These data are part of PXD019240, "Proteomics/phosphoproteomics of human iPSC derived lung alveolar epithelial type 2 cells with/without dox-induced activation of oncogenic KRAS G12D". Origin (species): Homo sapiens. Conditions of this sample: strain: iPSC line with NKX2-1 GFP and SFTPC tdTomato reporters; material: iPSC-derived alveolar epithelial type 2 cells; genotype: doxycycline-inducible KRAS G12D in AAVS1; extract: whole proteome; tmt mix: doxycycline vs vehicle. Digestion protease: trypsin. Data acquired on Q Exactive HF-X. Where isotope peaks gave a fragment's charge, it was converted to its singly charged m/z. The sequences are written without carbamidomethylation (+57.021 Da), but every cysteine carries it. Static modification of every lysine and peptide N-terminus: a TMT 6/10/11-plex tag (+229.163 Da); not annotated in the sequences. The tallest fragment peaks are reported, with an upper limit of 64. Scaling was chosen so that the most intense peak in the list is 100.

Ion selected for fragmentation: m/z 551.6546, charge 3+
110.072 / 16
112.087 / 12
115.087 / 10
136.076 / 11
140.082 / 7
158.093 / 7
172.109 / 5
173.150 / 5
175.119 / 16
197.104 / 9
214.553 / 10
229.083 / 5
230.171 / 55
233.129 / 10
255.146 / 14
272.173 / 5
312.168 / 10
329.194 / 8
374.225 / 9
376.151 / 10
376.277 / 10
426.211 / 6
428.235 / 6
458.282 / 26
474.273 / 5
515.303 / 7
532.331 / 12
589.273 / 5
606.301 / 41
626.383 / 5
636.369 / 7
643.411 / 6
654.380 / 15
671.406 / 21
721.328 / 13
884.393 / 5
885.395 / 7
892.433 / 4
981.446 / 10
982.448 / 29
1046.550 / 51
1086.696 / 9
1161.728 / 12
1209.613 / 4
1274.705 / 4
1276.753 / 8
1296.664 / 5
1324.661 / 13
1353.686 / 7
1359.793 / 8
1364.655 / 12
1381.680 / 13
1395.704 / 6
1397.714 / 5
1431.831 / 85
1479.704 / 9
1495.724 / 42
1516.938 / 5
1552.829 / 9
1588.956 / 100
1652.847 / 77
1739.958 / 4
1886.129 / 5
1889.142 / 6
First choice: M[Oxidation]DAEKVEK 0.90
Modified residues: oxidation on M1
Precursor mass error: -0.2 ppm
Bond coverage: 3 of 7
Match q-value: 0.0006
Order not shown by the fragments: A3-E7
Peak identities: 376.28 (y1), 1161.73 (y6), 1276.75 (y7), 428.24 (b2-CH4SO), 230.17 (whole tag)